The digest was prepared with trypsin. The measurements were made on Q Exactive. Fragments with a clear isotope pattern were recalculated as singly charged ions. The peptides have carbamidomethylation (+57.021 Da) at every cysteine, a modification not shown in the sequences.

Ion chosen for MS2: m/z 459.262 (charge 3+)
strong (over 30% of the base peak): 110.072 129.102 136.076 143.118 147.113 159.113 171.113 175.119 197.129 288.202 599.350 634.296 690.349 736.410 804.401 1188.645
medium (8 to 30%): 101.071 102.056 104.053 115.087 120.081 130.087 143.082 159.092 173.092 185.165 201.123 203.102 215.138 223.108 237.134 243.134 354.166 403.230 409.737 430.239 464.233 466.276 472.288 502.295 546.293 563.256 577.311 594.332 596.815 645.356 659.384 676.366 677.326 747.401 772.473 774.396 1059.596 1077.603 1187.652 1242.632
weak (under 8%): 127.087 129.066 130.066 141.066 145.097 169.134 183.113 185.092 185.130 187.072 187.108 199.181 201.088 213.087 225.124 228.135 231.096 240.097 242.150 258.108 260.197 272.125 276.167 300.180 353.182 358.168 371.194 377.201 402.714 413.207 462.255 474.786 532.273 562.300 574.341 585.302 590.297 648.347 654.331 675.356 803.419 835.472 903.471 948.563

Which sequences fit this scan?
AVQELVHPVVER
Assignment confidence: almost certain

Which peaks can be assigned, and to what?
[(175.119, "y1+"), (403.230, "y3+"), (502.295, "y4+"), (599.350, "y5+"), (300.180, "y5++"), (736.410, "y6+"), (835.472, "y7+"), (948.563, "y8+"), (474.786, "y8++"), (1077.603, "y9+"), (171.113, "b2+"), (466.276, "y8-NH3++"), (1059.596, "y9-H2O+"), (1187.652, "y10-H2O+"), (1188.645, "y10-NH3+"), (594.332, "y10-H2O++"), (143.118, "a2+"), (353.182, "internal-QEL-H2O"), (371.194, "internal-QEL"), (101.071, "Q immonium"), (102.056, "E immonium"), (110.072, "H immonium")]